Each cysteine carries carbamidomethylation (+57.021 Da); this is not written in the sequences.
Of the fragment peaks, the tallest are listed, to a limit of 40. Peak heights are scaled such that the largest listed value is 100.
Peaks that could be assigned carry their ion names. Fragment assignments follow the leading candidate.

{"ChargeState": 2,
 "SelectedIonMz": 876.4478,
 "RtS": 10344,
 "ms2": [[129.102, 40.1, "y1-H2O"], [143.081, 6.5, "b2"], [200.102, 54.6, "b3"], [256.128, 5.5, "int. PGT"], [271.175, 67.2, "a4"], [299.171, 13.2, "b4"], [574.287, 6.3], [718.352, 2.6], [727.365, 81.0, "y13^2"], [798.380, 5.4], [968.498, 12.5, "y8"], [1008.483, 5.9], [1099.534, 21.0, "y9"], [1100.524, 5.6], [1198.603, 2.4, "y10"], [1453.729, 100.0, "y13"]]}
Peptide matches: {"AAGVPGTVMGLWEAHQK": "90%"}
Modified residues: none | Calculated monoisotopic mass: 1750.8825 Da | Explained intensity: 94% | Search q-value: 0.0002 | Protein match: Glutathione hydrolase proenzyme (ggt, Q88E09) | Residues whose order the peaks leave open: P5-T7, G10-K17

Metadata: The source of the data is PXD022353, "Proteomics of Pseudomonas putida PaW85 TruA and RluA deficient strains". Taxonomy: Pseudomonas putida KT2440. Conditions of this sample: strain: PaW85 (KT2440 isogenic); material: whole cells; genotype: rluA deletion; medium: M9 glucose + casamino acids; time: mid-log phase. Enzymatic digestion was performed using trypsin. Instrument of acquisition: LTQ Orbitrap XL.